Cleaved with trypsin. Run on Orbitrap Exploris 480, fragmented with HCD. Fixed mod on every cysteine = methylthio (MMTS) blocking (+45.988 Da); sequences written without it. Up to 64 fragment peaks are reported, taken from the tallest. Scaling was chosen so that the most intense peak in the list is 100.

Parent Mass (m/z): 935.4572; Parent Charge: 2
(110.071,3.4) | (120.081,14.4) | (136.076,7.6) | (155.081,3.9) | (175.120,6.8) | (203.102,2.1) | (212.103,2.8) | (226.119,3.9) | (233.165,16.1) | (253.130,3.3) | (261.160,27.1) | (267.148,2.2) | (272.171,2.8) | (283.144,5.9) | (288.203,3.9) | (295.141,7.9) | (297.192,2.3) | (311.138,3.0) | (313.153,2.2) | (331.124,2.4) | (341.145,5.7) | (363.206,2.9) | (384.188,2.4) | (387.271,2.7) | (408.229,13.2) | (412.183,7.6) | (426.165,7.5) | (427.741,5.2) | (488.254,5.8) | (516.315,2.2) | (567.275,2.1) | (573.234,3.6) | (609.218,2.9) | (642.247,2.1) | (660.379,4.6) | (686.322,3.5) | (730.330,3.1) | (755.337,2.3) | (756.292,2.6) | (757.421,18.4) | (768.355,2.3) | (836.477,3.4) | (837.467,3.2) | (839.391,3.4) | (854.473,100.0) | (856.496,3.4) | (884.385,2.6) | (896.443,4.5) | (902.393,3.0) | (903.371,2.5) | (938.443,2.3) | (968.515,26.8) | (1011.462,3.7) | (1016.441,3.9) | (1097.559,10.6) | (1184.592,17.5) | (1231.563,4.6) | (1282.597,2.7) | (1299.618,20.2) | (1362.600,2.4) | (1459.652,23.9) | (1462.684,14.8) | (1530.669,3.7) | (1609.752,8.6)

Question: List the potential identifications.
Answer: IFFYDSENPPGSEVLR
Estimated confidence: 0.99

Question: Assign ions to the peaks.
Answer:
m/z 120.081: immonium F
m/z 136.076: immonium Y
m/z 155.081: internal PG
m/z 175.120: y1
m/z 212.103: internal NP
m/z 233.165: a2
m/z 261.160: b2
m/z 283.144: internal FY-CO
m/z 288.203: y2
m/z 311.138: internal FY
m/z 331.124: internal SEN
m/z 341.145: internal ENP
m/z 387.271: y3
m/z 408.229: b3
m/z 426.165: internal FYD
m/z 427.741: y8^2
m/z 516.315: y4
m/z 567.275: internal PPGSEV
m/z 573.234: internal FFYD
m/z 686.322: b5
m/z 755.337: b6-H2O
m/z 757.421: y7
m/z 854.473: y8
m/z 884.385: b7-H2O
m/z 902.393: b7
m/z 968.515: y9
m/z 1016.441: b8
m/z 1097.559: y10
m/z 1184.592: y11
m/z 1282.597: y12-NH3
m/z 1299.618: y12
m/z 1462.684: y13
m/z 1609.752: y14

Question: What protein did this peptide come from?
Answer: Serum paraoxonase/arylesterase 1 (Pon1, P55159), residues 291 to 306.